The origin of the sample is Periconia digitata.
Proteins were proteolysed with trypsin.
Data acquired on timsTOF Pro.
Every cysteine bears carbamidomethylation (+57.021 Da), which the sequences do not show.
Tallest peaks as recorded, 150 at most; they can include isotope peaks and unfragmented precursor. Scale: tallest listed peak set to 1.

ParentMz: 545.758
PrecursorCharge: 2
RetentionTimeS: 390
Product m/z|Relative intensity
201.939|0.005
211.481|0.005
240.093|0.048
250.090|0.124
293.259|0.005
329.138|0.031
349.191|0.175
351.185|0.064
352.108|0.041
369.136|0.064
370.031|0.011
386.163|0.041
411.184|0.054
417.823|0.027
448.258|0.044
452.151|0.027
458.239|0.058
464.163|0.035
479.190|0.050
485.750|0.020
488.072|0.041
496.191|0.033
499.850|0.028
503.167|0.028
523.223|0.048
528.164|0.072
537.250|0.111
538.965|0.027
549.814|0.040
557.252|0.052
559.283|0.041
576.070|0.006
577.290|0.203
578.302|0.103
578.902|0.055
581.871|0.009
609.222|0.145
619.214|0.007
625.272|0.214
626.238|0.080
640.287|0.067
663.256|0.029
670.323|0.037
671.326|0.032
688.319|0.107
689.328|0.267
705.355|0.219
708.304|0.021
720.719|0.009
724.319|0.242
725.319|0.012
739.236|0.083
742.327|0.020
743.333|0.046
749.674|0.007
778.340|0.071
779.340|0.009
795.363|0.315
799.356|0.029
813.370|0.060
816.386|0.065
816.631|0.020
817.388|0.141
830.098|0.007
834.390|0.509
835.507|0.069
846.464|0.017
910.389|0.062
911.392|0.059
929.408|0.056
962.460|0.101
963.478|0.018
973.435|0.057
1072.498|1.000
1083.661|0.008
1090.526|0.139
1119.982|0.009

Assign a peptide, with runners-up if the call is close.
QQEQEVAMK
P(correct): 99%

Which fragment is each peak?
m/z 240.093: b2-NH3
m/z 349.191: y3
m/z 369.136: b3-NH3
m/z 386.163: b3
m/z 448.258: y4
m/z 537.250: parent-NH3++
m/z 559.283: y5-H2O
m/z 577.290: y5
m/z 626.238: b5-NH3
m/z 688.319: y6-NH3
m/z 705.355: y6
m/z 724.319: b6-H2O
m/z 725.319: b6-H2O M+1
m/z 742.327: b6
m/z 795.363: b7-H2O
m/z 813.370: b7
m/z 816.386: y7-H2O
m/z 817.388: y7-NH3
m/z 834.390: y7
m/z 962.460: y8

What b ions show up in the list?
b3, b6 and b7.

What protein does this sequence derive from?
Heat shock protein Hsp88 (PDIGIT_LOCUS334, A0A9W4U1M1), residues 656 to 664.

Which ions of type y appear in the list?
y3, y4, y5, y6, y7 and y8.